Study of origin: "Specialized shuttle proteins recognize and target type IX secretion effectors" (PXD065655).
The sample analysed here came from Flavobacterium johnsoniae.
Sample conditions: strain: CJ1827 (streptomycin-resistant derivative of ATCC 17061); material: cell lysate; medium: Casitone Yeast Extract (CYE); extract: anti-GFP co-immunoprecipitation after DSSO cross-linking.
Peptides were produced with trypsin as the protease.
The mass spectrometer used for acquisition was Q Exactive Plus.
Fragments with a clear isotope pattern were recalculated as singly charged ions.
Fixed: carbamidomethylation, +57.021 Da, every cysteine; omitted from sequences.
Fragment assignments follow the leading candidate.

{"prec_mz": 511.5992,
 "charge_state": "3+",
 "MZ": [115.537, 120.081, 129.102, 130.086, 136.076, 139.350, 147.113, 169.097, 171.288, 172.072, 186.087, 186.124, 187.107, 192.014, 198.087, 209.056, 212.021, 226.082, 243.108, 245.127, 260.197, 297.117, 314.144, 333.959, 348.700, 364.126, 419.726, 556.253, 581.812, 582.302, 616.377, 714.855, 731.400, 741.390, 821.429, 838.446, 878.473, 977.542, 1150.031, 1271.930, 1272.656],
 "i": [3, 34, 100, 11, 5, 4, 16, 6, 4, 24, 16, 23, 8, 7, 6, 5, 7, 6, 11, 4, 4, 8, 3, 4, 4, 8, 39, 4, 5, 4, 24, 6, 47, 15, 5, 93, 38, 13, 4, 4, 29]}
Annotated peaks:
- 147.113: y1
- 260.197: y2
- 616.377: y6
- 731.400: y7
- 878.473: y8
- 977.542: y9
- 581.812: y11^2+
- 172.072: b2
- 243.108: b3
- 129.102: y1-H2O
- 130.086: y1-NH3
- 226.082: b3-NH3
- 186.087: internal QG
- 314.144: internal QGQ
- 120.081: F immonium
Likeliest peptide: NGAQGQVFDGGNKIK, probability 99%
Modifications: none; Mass error: +1.0 ppm; Matched intensity: 53%; Source protein: Peptidase M1 membrane alanine aminopeptidase domain-containing protein (SAMN05444388_104142, A0A1M5MDU4); Taxon: Flavobacterium johnsoniae; Measured neutral mass: 1531.776 Da; Stretches of unproven order: N1-G2, G5-Q6, G10-K13